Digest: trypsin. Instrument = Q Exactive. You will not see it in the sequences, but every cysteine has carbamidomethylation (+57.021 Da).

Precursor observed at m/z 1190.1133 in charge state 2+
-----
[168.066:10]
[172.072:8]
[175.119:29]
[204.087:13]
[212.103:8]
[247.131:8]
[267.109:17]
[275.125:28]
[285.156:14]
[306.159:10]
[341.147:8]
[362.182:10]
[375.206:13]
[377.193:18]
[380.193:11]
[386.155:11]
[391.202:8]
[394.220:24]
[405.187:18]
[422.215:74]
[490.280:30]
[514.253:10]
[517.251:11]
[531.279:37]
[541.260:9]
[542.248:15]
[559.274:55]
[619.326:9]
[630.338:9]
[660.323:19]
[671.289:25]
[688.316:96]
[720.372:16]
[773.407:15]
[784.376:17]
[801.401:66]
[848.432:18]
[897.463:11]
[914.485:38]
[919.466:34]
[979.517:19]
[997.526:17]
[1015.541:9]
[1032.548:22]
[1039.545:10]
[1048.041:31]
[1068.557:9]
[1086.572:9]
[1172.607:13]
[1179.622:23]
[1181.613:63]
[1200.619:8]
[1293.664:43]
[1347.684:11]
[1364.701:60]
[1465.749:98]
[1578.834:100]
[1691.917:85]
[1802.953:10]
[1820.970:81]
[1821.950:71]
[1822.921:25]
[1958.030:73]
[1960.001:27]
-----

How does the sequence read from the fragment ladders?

Precursor (2+) at m/z 1190.1133: neutral mass 2378.212 Da.

From the C-terminus, the y series, with water plus one proton (19.018) as its origin:
y1 175.119: +156.101 = R
y2 306.159: +131.040 = M
y4 490.280: +184.121 = maybe A + L/I; order not shown
y5 619.326: +129.046 = E
y6 720.372: +101.046 = T
y7 848.432: +128.060 = Q
y8 919.466: +71.034 = A
y9 1032.548: +113.082 = L/I
y10 1179.622: +147.074 = F
y11 1293.664: +114.042 = N
y12 1364.701: +71.037 = A
y13 1465.749: +101.048 = T
y14 1578.834: +113.085 = L/I
y15 1691.917: +113.083 = L/I
y16 1820.970: +129.053 = E
y17 1958.030: +137.060 = H
Gap from the last y ion to MH+: 421.19 = residues not identified by this step

Stepping through the b ions from the N-terminus, beginning from a proton (1.007):
b2 172.072: +171.065 = maybe G + N; order not shown
b3 285.156: +113.084 = L/I
b4 422.215: +137.059 = H
b5 559.274: +137.059 = H
b6 688.316: +129.042 = E
b7 801.401: +113.085 = L/I
b8 914.485: +113.084 = L/I
b9 1015.541: +101.056 = T
b10 1086.572: +71.031 = A
b11 1200.619: +114.047 = N
b12 1347.684: +147.065 = F

These singly charged ions give only part of the sequence: [171.065 Da]LHHELLTANFLAQTE[184.121 Da]MR. Any L could be I.

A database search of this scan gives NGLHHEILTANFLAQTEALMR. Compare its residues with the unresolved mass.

Gap 171.065 -> NG (171.064)
Gap 184.121 -> AL (184.121)
Whole peptide: calculated 2378.216 Da, measured 2378.212.

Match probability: 99%
Annotated peaks: 172.072 b2 | 175.119 y1 | 247.131 int HH-28 | 267.109 int HE | 275.125 int HH | 285.156 b3 | 306.159 y2 | 362.182 int HEI-18 | 375.206 int NFL | 380.193 int HEI | 394.220 a4 | 405.187 b4-17 | 422.215 b4 | 490.280 y4 | 517.251 int LHHE | 531.279 a5 | 541.260 b5-18 | 542.248 b5-17 | 559.274 b5 | 619.326 y5 | 660.323 a6 | 671.289 b6-17 | 688.316 b6 | 720.372 y6 | 773.407 a7 | 784.376 b7-17 | 801.401 b7 | 848.432 y7 | 897.463 b8-17 | 914.485 b8 | 919.466 y8 | 979.517 y17(2+) | 997.526 b9-18 | 1015.541 b9 | 1032.548 y9 | 1048.041 y18(2+) | 1068.557 b10-18 | 1086.572 b10 | 1179.622 y10 | 1181.613 precursor-17(2+) | 1200.619 b11 | 1293.664 y11 | 1347.684 b12 | 1364.701 y12 | 1465.749 y13 | 1578.834 y14 | 1691.917 y15 | 1802.953 y16-18 | 1820.970 y16 | 1958.030 y17